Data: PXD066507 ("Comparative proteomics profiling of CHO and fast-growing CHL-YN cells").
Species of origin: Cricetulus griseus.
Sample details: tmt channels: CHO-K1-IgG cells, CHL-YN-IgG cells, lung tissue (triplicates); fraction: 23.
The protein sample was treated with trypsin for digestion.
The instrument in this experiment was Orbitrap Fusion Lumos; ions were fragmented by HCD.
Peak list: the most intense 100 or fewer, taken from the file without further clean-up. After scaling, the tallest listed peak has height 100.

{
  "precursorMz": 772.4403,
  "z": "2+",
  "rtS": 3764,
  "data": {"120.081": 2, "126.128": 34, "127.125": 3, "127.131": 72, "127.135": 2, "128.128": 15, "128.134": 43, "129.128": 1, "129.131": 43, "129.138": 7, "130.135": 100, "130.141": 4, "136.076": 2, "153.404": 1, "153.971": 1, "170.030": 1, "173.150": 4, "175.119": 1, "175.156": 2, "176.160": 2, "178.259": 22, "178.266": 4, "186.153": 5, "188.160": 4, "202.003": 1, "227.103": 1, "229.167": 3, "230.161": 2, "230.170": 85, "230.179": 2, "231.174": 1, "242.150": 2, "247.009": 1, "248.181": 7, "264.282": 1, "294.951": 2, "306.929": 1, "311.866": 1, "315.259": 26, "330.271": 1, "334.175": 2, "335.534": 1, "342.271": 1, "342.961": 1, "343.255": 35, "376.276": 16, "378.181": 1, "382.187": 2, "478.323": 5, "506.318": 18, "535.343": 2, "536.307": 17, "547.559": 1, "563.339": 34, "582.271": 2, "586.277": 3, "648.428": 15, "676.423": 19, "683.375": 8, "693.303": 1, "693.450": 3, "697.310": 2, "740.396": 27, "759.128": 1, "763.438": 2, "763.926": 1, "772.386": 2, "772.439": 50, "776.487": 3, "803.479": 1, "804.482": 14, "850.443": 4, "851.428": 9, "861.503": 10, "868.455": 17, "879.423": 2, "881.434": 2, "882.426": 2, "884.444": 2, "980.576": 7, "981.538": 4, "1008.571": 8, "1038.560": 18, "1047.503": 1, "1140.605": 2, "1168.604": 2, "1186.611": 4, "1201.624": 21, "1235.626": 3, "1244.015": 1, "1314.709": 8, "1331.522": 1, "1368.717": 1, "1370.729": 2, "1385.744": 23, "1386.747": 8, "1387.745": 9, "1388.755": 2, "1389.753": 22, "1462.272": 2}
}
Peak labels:
130.14 reporter
230.17 tag ion
127.13 reporter
772.44 precursor²⁺
128.13 reporter
129.13 reporter
343.26 b1
563.34 b3
126.13 reporter
740.40 y4
315.26 a1
1201.62 y8
676.42 b4
1038.56 y7
506.32 b2
868.46 y5
536.31 y2
376.28 y1
648.43 a4
128.13 reporter
804.48 b5
861.50 b6
851.43 y5-NH3
1008.57 b7
683.38 y3
129.14 reporter
980.58 a7
478.32 a2
981.54 y6
130.14 reporter
127.13 reporter
776.49 a5
120.08 imm F
1140.61 a8
1168.60 b8
136.08 imm Y
334.18 internal-YGI
763.44 precursor-H2O²⁺
127.14 reporter
242.15 internal-IQ
535.34 a3
763.93 precursor-NH3²⁺
231.17 tag ion 13C
129.13 reporter
Putative peptide: (+229.16)-LYGIQGFC(+57.02)K(+229.16)
Confidence in the match: 0.99
Modifications: a TMT 6/10/11-plex tag on the N-terminus, carbamidomethylation on C8 and a TMT 6/10/11-plex tag on K9
Precursor mass error: +1.7 ppm
Matched intensity: 81%
Bonds covered: 8 of 8
Precursor neutral mass: 1542.866 Da
Order not fixed by the main ion series: none